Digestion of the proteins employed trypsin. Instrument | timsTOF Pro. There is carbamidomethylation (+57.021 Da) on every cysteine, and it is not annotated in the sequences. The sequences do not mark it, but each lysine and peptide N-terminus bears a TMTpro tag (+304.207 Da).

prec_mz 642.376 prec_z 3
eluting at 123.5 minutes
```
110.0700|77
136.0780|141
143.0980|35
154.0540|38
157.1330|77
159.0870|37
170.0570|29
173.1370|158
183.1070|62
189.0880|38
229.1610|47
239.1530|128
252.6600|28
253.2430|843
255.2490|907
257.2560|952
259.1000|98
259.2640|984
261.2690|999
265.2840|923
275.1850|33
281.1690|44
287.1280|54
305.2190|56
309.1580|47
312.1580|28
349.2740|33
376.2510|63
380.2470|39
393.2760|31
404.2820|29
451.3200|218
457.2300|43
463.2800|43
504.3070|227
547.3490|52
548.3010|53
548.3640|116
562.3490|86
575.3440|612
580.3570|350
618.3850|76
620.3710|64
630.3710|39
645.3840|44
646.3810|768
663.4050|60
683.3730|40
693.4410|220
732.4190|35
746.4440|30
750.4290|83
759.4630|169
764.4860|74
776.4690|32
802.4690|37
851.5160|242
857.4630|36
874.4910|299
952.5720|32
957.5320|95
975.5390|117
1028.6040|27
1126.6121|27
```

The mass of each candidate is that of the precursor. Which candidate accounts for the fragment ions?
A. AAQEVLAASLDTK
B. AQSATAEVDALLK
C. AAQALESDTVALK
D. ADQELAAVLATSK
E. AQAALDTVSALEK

AQAALDTVSALEK, labeled E. Number of matched b and y ions: 3 for A, 3 for B, 6 for C, 2 for D and 12 for E.

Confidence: almost certain, 99%
Peak labels: y1 (451.3200), y2 (580.3570), y3 (693.4410), y4 (764.4860), y5 (851.5160), b1 (376.2510), b2 (504.3070), b3 (575.3440), b4 (646.3810), b5 (759.4630), b6 (874.4910), b7 (975.5390), y2-H2O (562.3490), b6-NH3 (857.4630), b7-H2O (957.5320), a3 (547.3490), a4 (618.3850)